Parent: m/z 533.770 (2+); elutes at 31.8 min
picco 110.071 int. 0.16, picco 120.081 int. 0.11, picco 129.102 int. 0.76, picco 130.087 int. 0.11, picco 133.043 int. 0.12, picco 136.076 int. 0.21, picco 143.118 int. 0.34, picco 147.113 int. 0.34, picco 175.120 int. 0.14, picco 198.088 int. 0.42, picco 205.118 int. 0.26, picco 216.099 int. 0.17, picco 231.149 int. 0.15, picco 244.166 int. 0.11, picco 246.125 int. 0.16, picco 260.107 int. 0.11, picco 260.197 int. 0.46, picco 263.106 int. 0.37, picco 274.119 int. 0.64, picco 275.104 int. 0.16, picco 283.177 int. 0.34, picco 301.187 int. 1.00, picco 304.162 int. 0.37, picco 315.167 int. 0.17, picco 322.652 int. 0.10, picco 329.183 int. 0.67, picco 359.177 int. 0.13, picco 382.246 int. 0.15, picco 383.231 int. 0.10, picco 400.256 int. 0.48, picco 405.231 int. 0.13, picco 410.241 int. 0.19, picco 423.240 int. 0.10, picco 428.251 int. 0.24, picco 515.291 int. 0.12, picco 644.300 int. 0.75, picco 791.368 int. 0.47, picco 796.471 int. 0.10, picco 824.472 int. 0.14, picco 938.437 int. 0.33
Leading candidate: KFFPAGDER (0.99)
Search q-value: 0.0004
Protein match: Protein disulfide-isomerase (p4hb, A0A0R4IPV5)
Species: Danio rerio
Measured neutral mass: 1065.525 Da
Termini: one end was not made by the enzyme
Order taken from the database: P4-D7
Labelled peaks: imm F at 120.081, y1 at 175.120, y2 at 304.162, y6^2 at 322.652, b3-H2O at 405.231, b3 at 423.240, y6 at 644.300, y7 at 791.368, y8 at 938.437

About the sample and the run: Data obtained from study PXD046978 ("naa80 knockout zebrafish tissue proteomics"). In terms of species, the sample is from Danio rerio. The sample: material: gut; genotype: wild type. The peptides come from proteins digested with trypsin. Fragment spectra were generated by HCD and measured on Orbitrap Exploris 480.